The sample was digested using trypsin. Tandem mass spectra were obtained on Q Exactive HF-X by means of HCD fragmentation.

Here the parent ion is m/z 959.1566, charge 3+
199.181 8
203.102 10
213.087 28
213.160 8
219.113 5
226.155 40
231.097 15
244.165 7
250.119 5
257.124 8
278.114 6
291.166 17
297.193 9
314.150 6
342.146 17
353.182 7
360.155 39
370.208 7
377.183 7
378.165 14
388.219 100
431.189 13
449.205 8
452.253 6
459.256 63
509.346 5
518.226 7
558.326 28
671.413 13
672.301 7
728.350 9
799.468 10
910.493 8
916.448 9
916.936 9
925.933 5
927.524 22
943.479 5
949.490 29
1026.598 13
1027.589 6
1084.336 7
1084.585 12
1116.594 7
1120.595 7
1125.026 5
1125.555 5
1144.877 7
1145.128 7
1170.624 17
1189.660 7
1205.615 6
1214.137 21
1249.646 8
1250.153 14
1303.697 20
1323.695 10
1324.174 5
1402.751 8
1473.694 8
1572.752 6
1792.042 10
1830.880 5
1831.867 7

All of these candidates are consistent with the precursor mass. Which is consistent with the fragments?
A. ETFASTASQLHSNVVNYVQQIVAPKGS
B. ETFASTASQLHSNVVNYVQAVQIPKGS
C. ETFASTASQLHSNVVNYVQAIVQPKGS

Option A, ETFASTASQLHSNVVNYVQQIVAPKGS. Matched fragment ions of the b and y series: 20 for A, 17 for B and 17 for C.

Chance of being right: 99%
Peaks accounted for: [(203.10, "a2"), (213.09, "b2-H2O"), (213.16, "internal IV"), (219.11, "internal FA"), (226.16, "internal PK"), (231.10, "b2"), (250.12, "internal NY-CO"), (257.12, "internal QQ"), (278.11, "internal NY"), (291.17, "y3"), (297.19, "internal APK"), (360.16, "b3-H2O"), (370.21, "y4-H2O"), (377.18, "internal VNY"), (378.17, "b3"), (388.22, "y4"), (431.19, "b4-H2O"), (449.21, "b4"), (459.26, "y5"), (518.23, "b5-H2O"), (558.33, "y6"), (671.41, "y7"), (728.35, "b14-H2O 2+"), (799.47, "y8"), (910.49, "y9-NH3"), (916.94, "b17-NH3 2+"), (927.52, "y9"), (1026.60, "y10"), (1084.59, "y20 2+"), (1170.62, "y22 2+"), (1189.66, "y11"), (1205.62, "y23-NH3 2+"), (1214.14, "y23 2+"), (1249.65, "y24 2+"), (1250.15, "y24 2+ iso1"), (1303.70, "y12"), (1402.75, "y13"), (1473.69, "b14"), (1572.75, "b15"), (1831.87, "b17-H2O")]